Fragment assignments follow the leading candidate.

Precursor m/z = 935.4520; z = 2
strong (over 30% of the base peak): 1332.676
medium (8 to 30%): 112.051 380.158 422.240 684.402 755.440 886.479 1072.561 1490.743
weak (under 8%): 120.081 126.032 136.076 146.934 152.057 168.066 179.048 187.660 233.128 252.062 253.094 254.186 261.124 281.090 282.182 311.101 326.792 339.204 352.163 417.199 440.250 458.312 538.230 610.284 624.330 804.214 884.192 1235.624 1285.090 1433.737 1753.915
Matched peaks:
imm. Y	136.08
internal PY-CO	233.13
a2	253.09
internal PY	261.12
b2	281.09
b3-H3PO4	282.18
b4-H3PO4	339.20
a3	352.16
b3	380.16
b5-H3PO4	440.25
y4	458.31
b5	538.23
y6	684.40
y7	755.44
y8	886.48
y9	1072.56
y10	1235.62
y11	1332.68
y12	1433.74
y13	1490.74
Possible peptides:
* S[+79.9663]LVGTPYWMAPEVIAR | 0.99
Elemental formula: C83H129N20O25PS; Calculated monoisotopic mass: 1868.8896 Da; Mass error: -0.1 ppm; Intensity explained: 80%; Backbone bonds with an ion: 10 of 15; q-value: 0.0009; Protein match: non-specific serine/threonine protein kinase (A0A913Y804); Neutral mass: 1868.889 Da; Order not shown by the fragments: S1-L2, P11-E12, V13-R16

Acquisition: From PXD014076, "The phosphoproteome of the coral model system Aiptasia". Source species: Exaiptasia diaphana. Sample details: material: whole anemones; extract: TiO2 phosphopeptide enrichment after high pH fractionation. The protease here was trypsin. Processing: isotope clusters collapsed and converted to charge 1; other peaks left as measured.